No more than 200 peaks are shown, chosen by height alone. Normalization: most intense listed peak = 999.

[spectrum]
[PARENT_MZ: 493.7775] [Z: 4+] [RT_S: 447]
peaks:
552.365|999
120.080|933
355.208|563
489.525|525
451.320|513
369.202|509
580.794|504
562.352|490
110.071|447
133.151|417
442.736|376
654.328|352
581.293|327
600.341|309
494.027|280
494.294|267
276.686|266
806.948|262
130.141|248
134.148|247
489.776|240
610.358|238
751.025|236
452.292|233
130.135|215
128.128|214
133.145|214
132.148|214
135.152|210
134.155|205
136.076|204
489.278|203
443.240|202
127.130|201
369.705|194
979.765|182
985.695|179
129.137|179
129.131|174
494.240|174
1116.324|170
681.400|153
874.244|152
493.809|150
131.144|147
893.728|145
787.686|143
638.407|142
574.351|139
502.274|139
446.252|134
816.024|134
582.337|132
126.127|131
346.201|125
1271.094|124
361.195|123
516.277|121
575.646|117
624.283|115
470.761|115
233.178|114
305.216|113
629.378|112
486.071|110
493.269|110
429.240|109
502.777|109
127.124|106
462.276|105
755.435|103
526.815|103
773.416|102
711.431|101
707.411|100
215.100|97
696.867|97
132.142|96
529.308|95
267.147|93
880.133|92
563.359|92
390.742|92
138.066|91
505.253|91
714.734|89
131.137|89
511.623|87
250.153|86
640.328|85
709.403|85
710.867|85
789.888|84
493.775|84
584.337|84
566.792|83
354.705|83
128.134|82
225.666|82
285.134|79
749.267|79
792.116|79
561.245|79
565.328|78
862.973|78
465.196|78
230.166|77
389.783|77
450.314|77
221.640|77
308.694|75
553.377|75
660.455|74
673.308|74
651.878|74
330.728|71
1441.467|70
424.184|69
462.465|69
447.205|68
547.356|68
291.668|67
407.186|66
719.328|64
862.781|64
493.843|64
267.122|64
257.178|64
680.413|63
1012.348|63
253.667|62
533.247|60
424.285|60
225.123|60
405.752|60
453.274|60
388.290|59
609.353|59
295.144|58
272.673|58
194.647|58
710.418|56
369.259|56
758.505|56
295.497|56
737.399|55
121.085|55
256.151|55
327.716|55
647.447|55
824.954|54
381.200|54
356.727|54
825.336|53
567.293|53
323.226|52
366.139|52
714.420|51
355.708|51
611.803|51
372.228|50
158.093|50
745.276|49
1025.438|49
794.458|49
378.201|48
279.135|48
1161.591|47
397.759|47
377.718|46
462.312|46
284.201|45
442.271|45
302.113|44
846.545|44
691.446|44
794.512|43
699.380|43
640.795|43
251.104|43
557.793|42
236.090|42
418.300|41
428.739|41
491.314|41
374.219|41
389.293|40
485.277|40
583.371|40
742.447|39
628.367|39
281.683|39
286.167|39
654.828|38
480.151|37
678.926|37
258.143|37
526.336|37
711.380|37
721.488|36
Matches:
- [TMTpro]-HSAHFFEFLTK[TMTpro] [99%]
Modifications: a TMTpro tag on the N-terminus and a TMTpro tag on K11 | Formula: C82[13C]14H140N18[15N]4O22 | Calculated mass: 1971.0864 Da | Bonds covered: 10 of 10 | Cleavage: one end was not made by the enzyme | Order not fixed by the main ion series: none
Interpreted peaks:
110.07 Imm-H
120.08 Imm-F
121.09 Imm-F+i
126.13 reporter
127.12 reporter
127.13 reporter
128.13 reporter
128.13 reporter
129.13 reporter
129.14 reporter
130.14 reporter
130.14 reporter
131.14 reporter
131.14 reporter
132.14 reporter
132.15 reporter
133.15 reporter
133.15 reporter
134.15 reporter
134.16 reporter
135.15 reporter
221.64 b1(2+)
256.15 b2-H2O(2+)
267.15 int. FF-CO
276.69 y2(2+)
285.13 int. HF
291.67 b3-H2O(2+)
295.14 int. FF
295.50 b5(3+)
305.22 tag ion
369.20 b4(2+)
369.71 b4(2+)+i
397.76 y4-H2O(2+)
424.18 int. FFE
442.27 b1
442.74 b5(2+)
443.24 b5(2+)+i
451.32 y1
462.28 y5-H2O(2+)
489.28 precursor-H2O(4+)
489.53 precursor-NH3(4+)
489.78 precursor-NH3(4+)+i
493.78 precursor(4+)
516.28 b6(2+)
529.31 b2
552.37 y2
561.25 int. HFFE
580.79 b7(2+)
581.29 b7(2+)+i
582.34 b3-H2O
600.34 b3
609.35 y7-H2O(2+)
647.45 y3-H2O
654.33 b8(2+)
654.83 b8(2+)+i
709.40 a4
710.87 b9(2+)
737.40 b4
794.51 y4-H2O

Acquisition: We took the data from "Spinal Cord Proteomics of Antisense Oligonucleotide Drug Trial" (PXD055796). The specimen is from Homo sapiens. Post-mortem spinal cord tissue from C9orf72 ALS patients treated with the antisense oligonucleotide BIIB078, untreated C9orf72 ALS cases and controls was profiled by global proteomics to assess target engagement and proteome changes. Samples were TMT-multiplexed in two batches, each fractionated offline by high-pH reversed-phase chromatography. The proteins had been digested by trypsin. MS/MS on Orbitrap Astral, fragmentation by HCD.